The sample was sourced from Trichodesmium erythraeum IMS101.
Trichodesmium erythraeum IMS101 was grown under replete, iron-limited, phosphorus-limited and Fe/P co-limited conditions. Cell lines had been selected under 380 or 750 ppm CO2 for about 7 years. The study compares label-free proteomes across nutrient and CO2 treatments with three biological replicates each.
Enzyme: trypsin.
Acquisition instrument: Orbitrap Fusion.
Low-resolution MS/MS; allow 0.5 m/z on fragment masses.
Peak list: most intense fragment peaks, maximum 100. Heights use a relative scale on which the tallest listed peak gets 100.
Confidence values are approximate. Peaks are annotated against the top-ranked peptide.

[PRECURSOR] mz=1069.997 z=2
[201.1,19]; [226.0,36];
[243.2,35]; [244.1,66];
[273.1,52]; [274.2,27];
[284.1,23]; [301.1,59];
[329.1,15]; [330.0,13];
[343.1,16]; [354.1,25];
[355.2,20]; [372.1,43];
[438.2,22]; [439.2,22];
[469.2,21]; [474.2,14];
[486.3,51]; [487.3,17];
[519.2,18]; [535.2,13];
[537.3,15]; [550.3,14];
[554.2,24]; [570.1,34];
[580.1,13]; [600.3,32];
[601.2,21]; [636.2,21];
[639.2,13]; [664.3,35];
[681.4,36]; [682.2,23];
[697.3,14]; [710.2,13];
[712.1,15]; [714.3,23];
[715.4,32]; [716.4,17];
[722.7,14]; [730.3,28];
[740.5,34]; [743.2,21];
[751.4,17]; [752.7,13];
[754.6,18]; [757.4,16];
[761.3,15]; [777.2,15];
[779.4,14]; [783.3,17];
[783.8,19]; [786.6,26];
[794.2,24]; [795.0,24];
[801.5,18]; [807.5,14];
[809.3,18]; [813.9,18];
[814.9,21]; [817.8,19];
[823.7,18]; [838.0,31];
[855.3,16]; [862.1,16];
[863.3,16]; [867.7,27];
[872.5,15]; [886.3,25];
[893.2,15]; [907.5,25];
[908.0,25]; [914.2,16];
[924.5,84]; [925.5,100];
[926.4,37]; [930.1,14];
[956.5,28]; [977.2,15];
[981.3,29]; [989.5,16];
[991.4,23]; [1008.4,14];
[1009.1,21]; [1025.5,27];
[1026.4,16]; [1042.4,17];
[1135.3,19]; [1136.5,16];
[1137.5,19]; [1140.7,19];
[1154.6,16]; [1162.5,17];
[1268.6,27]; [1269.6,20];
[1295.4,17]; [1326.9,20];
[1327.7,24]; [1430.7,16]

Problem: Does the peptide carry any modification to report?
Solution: None to report.

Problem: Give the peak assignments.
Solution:
ion	m/z
y2+ +PK	244.1
y4+ +NQ	486.3
y5+ +N	600.3
y6+ +N	714.3
y8+ +PI	924.5
y9+ +T	1025.5
y11+ +DQ	1268.6
b2+ +NW	301.1
b6+	743.2
y4-NH3+	469.2
y6-NH3+	697.3
y8-NH3+	907.5
y9-NH3+	1008.4
b2-NH3+	284.1
a2+	273.1
b3+ or y3+	372.1
y4+ 13C	487.3
y9+ 13C	1026.4
y11+ 13C	1269.6

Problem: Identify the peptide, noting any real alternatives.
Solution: NWAEQNQDQTPINNNQPK
Match confidence: 99%

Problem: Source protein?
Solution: Leucine--tRNA ligase (leuS, Q114V5), residues 17 to 34.

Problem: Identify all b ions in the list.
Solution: b2 and b6.

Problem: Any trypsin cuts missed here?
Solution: No site was missed.